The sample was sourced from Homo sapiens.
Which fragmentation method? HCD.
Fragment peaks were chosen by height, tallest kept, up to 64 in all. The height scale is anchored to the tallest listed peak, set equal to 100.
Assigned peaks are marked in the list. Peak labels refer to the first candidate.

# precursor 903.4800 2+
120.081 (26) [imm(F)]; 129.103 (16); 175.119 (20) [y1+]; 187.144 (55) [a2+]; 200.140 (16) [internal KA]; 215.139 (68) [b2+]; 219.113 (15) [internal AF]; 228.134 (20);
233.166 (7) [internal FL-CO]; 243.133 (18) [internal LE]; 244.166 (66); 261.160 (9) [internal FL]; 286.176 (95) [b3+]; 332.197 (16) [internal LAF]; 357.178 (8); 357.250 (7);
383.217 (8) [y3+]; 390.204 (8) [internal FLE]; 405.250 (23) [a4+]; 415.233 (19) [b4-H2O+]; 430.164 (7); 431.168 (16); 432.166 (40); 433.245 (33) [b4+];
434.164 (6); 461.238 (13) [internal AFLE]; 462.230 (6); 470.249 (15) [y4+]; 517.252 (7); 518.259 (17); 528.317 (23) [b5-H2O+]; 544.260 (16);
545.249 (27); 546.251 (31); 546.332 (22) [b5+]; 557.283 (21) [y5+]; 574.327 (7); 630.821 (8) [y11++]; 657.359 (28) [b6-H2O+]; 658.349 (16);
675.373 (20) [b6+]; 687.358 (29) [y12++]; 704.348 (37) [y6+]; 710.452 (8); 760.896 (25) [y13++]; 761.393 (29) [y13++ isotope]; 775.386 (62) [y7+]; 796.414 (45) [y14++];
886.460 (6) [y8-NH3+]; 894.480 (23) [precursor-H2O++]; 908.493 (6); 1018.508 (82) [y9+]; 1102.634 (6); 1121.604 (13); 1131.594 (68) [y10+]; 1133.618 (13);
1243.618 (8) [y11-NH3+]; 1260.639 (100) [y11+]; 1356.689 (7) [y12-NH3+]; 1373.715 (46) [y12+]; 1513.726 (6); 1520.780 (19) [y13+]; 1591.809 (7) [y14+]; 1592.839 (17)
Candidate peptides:
1. TLAFLEIDKAFSSHAR, near certain, 99%
Formula: C82H128N22O24 | Precursor error: -1.0 ppm | Intensity explained: 75% | Backbone bonds with an ion: 12 of 15 | Organism: Homo sapiens | Stretches of unproven order: T1-L2, D8-K9, H14-A15